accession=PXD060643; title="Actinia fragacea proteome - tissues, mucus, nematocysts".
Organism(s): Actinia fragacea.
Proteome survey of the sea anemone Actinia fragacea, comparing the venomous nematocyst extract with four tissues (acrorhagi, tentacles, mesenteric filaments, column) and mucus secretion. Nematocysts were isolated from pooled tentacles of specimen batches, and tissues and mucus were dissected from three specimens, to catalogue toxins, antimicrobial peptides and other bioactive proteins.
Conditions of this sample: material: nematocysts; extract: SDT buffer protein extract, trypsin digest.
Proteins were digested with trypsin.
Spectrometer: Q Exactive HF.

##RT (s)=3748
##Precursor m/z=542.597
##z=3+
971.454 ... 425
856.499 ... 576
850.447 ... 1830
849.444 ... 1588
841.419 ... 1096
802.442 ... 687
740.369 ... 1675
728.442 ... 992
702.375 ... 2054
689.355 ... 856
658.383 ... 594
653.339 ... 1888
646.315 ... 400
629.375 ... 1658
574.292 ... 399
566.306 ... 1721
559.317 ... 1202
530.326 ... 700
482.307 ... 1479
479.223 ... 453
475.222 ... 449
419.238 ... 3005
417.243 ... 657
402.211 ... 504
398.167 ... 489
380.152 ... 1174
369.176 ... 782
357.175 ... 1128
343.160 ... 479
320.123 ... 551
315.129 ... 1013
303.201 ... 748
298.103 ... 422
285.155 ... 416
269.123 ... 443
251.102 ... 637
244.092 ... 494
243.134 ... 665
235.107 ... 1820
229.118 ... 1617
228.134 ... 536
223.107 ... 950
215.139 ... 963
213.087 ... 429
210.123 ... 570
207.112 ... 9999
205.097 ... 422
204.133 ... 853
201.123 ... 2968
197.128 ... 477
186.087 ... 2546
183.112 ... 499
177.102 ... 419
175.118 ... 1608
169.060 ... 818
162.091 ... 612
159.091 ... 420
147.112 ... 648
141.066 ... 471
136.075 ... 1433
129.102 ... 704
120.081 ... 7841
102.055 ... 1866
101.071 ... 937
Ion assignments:
175.12: y1+ +R
419.24: y3+ +PF
210.12: y3++
566.31: y4+ +F
653.34: y5+ +S
740.37: y6+ +S
841.42: y7+ +T
186.09: b2+ +AN
315.13: b3+ +E
402.21: y3-NH3+
169.06: b2-NH3+
298.10: b3-NH3+
343.16: NEV internal
102.06: imm E
120.08: imm F
Proposed sequence: ANEVELETSSFPFR (confidence 0.99)
Formula: C72H108N18O25; Share of listed intensity explained: 34%; Protein match: FAD-linked oxidoreductase DDB_G0289697-like (LOC116302398, A0A6P8IKQ8); Stretches of unproven order: A1-N2, V4-E7, P12-F13
Further peaks fit a co-eluting peptide: DIQVFPPLR, charge 2, m/z 542.81; its peaks: b2+ 229.12, b3+ 357.18, y4+ 482.31, y5+ 629.38, y6+ 728.44, y7+ 856.50